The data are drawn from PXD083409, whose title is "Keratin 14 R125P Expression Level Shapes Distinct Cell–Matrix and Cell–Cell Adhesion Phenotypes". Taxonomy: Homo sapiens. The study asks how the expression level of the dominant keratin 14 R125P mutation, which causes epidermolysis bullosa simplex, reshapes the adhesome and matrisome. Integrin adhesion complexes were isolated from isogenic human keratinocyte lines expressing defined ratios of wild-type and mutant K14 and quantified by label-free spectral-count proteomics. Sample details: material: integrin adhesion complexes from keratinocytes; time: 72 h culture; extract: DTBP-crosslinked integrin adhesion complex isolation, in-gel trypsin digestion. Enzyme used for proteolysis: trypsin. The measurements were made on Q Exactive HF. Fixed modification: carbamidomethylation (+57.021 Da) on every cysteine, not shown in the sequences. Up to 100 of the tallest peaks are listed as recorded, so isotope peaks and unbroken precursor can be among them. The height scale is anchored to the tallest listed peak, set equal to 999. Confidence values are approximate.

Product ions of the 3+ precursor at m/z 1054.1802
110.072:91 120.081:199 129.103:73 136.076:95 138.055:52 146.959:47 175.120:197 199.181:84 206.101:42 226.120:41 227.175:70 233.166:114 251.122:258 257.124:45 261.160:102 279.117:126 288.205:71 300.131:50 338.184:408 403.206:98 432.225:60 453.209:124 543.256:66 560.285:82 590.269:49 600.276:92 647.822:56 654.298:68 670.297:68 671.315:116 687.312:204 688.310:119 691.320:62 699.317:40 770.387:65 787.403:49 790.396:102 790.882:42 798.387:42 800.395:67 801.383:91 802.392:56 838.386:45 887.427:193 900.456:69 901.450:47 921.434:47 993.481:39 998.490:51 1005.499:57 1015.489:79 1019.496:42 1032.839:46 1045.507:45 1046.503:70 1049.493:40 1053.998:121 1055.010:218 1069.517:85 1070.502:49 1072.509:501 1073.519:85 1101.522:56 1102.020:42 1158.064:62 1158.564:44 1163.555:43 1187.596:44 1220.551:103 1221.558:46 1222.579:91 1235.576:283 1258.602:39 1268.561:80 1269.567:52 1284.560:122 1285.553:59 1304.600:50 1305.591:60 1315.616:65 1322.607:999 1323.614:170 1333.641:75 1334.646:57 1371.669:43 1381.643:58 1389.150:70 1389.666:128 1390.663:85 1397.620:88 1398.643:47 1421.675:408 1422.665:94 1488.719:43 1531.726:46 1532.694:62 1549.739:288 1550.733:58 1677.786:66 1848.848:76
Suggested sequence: LLEM[Oxidation]NLMHAPQVADAILGNQM[Oxidation]FTHYDR (0.75); or LLEMNLM[Oxidation]HAPQVADAILGNQM[Oxidation]FTHYDR (0.20)
Measured neutral mass: 3159.519 Da
Matched peaks for the first candidate:
1235.576  b22++
120.081  imm(F)
175.120  y1
453.209  y3
1284.560  y10
1220.551  y10-CH4SO
790.396  b14++
136.076  imm(Y)
600.276  b5-NH3
110.072  imm(H)
1397.620  y11
1069.517  b9
199.181  a2
1848.848  y16-H2O
1046.503  y18++
227.175  b2
691.320  y5
1285.553  y10 iso1
647.822  b11++
998.490  b8
300.131  internal GNQ
590.269  y4
1221.558  y10-CH4SO iso1
1032.839  parent-CH4SO+++
838.386  y6
699.317  y11++